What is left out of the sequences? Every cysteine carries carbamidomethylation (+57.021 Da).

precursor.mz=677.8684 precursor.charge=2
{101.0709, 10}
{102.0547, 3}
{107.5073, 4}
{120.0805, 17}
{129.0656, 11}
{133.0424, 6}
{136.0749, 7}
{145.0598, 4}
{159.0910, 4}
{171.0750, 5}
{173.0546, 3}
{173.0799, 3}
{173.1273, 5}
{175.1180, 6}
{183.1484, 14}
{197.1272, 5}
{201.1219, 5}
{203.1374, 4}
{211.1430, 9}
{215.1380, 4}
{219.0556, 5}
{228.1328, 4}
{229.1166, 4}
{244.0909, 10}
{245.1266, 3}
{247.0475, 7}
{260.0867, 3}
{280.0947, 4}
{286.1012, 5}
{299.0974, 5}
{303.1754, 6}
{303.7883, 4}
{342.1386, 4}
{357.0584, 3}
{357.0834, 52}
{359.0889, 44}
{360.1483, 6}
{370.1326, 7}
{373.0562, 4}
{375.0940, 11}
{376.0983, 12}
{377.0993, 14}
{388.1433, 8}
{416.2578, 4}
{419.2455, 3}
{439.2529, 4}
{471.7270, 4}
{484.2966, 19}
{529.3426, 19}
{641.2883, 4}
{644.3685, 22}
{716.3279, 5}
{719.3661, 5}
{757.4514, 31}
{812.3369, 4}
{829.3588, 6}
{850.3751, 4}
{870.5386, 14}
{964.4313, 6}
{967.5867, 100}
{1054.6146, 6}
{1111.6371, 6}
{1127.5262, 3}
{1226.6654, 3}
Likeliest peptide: GADGSPLLDLLQR
Estimated confidence: 99%
Mods: none
Formula: C58H99N17O20
Error: -2.2 ppm
Matched intensity: 53%
Bond coverage: 11 of 12
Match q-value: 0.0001
Observed mass: 1353.722 Da
Cleavage: one end was not made by the enzyme
Residues the ladder does not order: G1-A2
Annotation:
m/z 101.07: a2
m/z 129.07: b2
m/z 145.06: int(GS)
m/z 173.05: int(DG)
m/z 175.12: y1
m/z 183.15: int(PL-CO)
m/z 201.12: int(LD-CO)
m/z 211.14: int(PL)
m/z 229.12: int(LD)
m/z 244.09: b3
m/z 260.09: int(DGS)
m/z 303.18: y2
m/z 360.15: a5
m/z 370.13: b5-H2O
m/z 388.14: b5
m/z 416.26: y3
m/z 439.25: int(PLLD)
m/z 484.30: y8^2
m/z 529.34: y4
m/z 644.37: y5
m/z 757.45: y6
m/z 870.54: y7
m/z 967.59: y8
m/z 1054.61: y9
m/z 1111.64: y10
m/z 1226.67: y11

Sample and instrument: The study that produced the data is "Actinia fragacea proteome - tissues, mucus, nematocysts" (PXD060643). Sample organism: Actinia fragacea. Conditions of this sample: extract: SDT buffer protein extract, trypsin digest. Digested with trypsin. The mass spectrometer used was Q Exactive HF, with HCD as the fragmentation method.